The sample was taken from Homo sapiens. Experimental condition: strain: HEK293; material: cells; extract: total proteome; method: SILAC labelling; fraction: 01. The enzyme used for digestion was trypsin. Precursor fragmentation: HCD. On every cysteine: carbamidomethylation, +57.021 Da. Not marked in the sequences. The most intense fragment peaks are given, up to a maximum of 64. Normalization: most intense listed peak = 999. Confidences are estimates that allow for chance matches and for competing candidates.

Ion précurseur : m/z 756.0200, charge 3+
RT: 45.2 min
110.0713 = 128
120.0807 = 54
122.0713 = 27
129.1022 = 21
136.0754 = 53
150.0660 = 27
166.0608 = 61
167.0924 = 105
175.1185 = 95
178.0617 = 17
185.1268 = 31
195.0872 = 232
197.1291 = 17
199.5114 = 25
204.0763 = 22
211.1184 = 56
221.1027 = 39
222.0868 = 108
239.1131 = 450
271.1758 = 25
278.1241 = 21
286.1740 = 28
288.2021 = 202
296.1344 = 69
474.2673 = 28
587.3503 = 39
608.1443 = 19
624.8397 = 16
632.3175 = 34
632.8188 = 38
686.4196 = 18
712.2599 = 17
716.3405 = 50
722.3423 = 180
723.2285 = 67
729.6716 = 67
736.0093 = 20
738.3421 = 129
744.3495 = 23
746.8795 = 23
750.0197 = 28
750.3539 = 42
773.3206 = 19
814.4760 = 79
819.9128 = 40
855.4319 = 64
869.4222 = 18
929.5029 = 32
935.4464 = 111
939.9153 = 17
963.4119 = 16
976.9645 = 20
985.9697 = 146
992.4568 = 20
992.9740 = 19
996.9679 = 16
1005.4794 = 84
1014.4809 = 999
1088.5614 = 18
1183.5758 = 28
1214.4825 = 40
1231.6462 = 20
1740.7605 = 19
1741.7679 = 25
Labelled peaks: 175.1185 (y_1), 288.2021 (y_2), 474.2673 (y_4), 587.3503 (y_5), 686.4196 (y_6), 814.4760 (y_7), 929.5029 (y_8), 624.8397 (y_10++), 819.9128 (y_13++), 855.4319 (y_14++), 935.4464 (y_15++), 985.9697 (y_16++), 1014.4809 (y_17++), 722.3423 (y_18+++), 239.1131 (b_2), 296.1344 (b_3), 271.1758 (y_2-NH3), 1231.6462 (y_10-NH3), 746.8795 (y_12-NH3++), 976.9645 (y_16-H2O++), 1005.4794 (y_17-H2O++), 221.1027 (b_2-H2O), 278.1241 (b_3-H2O), 211.1184 (a_2), 750.0197 (precursor-H2O+++), 750.3539 (precursor-NH3+++), 167.0924 (int HG-CO), 195.0872 (int HG), 110.0713 (immonium H), 120.0807 (immonium F), 136.0754 (immonium Y)
Potential peptides: {"THGTCAENFYRDQVLGELR": 0.90}
Modified residues: only the fixed ones
Precursor mass error: -9.5 ppm
Explained intensity: 76%
Backbone bonds with an ion: 14 of 18
Source protein: Zinc finger HIT domain-containing protein 2 (ZNHIT2, Q9UHR6)
Taxon: Homo sapiens
Measured neutral mass: 2265.038 Da
Order not fixed by the main ion series: E7-F9, Y10-R11, G16-E17